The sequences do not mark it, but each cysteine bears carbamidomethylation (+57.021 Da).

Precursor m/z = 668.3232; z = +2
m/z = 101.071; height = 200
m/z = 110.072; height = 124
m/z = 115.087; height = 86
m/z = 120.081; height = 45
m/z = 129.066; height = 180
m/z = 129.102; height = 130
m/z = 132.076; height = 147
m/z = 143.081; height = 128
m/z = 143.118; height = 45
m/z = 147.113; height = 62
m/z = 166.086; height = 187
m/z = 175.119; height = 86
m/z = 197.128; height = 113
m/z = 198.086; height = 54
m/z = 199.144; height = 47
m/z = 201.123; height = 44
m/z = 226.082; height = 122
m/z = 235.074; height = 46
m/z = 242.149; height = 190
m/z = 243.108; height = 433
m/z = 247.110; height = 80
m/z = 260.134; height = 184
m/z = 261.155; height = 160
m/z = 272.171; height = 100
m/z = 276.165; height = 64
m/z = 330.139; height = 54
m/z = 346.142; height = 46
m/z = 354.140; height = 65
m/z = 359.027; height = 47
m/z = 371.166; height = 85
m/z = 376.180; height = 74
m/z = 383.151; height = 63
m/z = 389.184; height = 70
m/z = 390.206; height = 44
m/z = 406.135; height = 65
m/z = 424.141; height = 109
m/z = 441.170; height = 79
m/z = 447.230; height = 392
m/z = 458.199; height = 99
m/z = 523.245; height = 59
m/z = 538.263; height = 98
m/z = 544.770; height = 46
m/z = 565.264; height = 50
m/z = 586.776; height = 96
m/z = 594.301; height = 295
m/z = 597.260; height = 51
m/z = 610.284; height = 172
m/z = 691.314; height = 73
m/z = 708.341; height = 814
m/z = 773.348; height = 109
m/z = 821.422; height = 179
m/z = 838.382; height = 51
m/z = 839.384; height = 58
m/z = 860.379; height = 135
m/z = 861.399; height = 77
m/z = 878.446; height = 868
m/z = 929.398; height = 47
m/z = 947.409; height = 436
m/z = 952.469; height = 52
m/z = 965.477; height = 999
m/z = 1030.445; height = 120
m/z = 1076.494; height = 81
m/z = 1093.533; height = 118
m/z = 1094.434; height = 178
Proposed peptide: GANQSGINFGNTR (near certain)
Formula: C54H86N20O20 | Calculated mass: 1334.6327 Da | Precursor mass error: -0.7 ppm | Matched intensity: 56% | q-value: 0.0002 | Neutral mass: 1334.632 Da
Fragment ions: 101.07 [a2], 120.08 [imm(F)], 129.07 [b2], 175.12 [y1], 226.08 [b3-NH3], 243.11 [b3], 276.17 [y2], 330.14 [int NQS], 354.14 [b4-NH3], 371.17 [b4], 390.21 [y3], 441.17 [b5-NH3], 447.23 [y4], 458.20 [b5], 538.26 [y10-H2O^2], 594.30 [y5], 691.31 [y6-NH3], 708.34 [y6], 821.42 [y7], 878.45 [y8], 965.48 [y9], 1093.53 [y10]

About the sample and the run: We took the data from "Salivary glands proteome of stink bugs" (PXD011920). The enzyme used for digestion was trypsin. The data come from Q Exactive Plus.